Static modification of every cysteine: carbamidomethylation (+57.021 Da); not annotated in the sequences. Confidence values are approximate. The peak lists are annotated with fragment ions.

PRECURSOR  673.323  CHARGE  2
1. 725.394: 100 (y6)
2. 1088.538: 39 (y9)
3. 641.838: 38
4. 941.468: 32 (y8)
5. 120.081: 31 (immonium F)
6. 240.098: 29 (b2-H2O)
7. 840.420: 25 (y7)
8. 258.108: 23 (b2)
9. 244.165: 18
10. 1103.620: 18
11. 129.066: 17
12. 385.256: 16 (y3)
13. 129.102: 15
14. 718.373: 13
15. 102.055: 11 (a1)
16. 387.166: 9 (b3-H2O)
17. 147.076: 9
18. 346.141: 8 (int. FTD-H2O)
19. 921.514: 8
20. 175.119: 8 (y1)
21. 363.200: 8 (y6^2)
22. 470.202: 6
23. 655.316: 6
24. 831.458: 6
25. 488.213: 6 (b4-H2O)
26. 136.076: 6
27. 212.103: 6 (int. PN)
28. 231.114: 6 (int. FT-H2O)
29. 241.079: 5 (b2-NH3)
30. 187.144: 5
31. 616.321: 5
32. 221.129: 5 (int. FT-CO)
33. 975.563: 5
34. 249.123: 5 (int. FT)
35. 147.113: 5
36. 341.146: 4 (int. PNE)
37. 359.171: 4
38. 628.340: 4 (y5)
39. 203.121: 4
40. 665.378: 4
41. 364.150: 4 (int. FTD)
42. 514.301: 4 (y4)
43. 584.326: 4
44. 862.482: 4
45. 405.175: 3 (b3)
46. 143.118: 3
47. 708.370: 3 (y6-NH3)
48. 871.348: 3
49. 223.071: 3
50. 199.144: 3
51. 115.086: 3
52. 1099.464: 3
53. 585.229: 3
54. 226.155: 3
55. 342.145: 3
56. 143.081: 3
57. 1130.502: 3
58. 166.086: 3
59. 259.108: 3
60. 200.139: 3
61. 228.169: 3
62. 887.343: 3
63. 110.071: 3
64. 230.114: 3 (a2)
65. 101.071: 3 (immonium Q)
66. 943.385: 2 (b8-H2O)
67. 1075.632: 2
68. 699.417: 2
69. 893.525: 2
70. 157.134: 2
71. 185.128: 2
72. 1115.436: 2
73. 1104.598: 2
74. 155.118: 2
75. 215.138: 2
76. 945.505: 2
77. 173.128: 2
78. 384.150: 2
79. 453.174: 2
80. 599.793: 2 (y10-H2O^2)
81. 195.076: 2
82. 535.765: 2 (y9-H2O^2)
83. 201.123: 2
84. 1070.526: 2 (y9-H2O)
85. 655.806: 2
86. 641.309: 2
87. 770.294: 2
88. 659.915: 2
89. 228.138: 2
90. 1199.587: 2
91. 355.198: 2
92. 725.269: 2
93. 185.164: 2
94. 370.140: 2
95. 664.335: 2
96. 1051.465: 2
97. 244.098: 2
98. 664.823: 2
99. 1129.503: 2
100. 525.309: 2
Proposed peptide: EQFTDPNEPIR
Chance of being right: 99%
Matched intensity: 57% | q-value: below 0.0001 | Order not fixed by the main ion series: E1-Q2, P9-I10

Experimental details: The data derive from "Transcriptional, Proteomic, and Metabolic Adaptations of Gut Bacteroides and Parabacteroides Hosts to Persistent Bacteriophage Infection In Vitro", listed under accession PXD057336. The protein sample was treated with trypsin for digestion. The instrument was Orbitrap Exploris 480, and the fragmentation method was HCD.